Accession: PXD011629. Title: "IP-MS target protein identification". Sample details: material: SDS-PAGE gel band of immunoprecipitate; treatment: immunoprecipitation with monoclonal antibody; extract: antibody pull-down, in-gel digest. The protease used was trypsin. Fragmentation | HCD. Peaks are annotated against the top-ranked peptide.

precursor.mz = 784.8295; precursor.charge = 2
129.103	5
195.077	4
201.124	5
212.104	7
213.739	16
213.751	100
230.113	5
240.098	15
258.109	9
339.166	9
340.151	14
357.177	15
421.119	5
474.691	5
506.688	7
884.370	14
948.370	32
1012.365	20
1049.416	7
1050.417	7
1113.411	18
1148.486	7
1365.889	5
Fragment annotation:
  1012.37 y(8)
  506.69 y(8) 2+
  1113.41 y(9)
  258.11 b(2)
  357.18 b(3)
  948.37 y(8)-CH4SO
  474.69 y(8)-CH4SO 2+
  1049.42 y(9)-CH4SO
  1148.49 y(10)-CH4SO
  240.10 b(2)-H2O
  339.17 b(3)-H2O
  340.15 b(3)-NH3
  230.11 a(2)
  1050.42 y(9)-CH4SO isotope
Candidate sequences:
1) QEVVTPDNM(ox)C(cam)M(ox)GR (90%)
Modifications: oxidation on M9, carbamidomethylation on C10 and oxidation on M11; Chemical formula: C60H101N19O24S3; Calculated mass: 1567.6429 Da; Mass error: +1.0 ppm; Matched intensity: 51%; Cleavages seen: 4 of 12; Protein: Protein C-ets-1 (ETS1, P14921); Measured neutral mass: 1567.644 Da; Order not shown by the fragments: Q1-E2, P6-R13